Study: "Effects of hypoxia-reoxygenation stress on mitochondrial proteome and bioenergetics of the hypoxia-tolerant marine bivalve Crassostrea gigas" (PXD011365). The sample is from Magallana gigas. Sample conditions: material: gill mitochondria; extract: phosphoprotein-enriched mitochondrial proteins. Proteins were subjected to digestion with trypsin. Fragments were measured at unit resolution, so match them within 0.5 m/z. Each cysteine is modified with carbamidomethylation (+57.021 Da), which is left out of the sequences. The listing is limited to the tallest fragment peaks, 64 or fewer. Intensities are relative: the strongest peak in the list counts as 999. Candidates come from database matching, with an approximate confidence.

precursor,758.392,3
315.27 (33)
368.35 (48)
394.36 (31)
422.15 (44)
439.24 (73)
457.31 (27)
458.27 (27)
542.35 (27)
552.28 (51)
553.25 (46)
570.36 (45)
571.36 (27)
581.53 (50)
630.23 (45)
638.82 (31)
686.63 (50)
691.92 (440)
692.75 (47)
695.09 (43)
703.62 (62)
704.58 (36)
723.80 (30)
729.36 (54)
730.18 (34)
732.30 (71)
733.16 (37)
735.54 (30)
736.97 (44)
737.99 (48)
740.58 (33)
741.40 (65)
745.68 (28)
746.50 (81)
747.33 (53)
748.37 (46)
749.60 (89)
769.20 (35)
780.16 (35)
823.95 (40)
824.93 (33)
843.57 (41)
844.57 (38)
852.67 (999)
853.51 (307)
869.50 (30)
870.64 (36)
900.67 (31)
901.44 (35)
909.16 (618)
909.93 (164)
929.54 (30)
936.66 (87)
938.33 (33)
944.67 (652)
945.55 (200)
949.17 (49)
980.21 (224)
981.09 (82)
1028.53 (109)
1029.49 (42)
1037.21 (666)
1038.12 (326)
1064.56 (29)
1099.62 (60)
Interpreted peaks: 315.27 (b(3)) | 457.31 (b(5)) | 570.36 (b(6)) | 638.82 (y(10)++) | 691.92 (y(18)+++) | 823.95 (y(13)++) | 852.67 (y(14)++) | 909.16 (y(15)++) | 944.67 (y(16)++) | 949.17 (b(17)++) | 980.21 (y(17)++) | 1037.21 (y(18)++)
Possible sequences:
#1 SLNAALGQLEDEREKLETEK: 99%
Theoretical neutral mass: 2272.1547 Da | Matched intensity: 54% | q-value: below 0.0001 | Observed mass: 2272.154 Da | Order not fixed by the main ion series: S1-L2, Q8-E10, D11-E17, T18-K20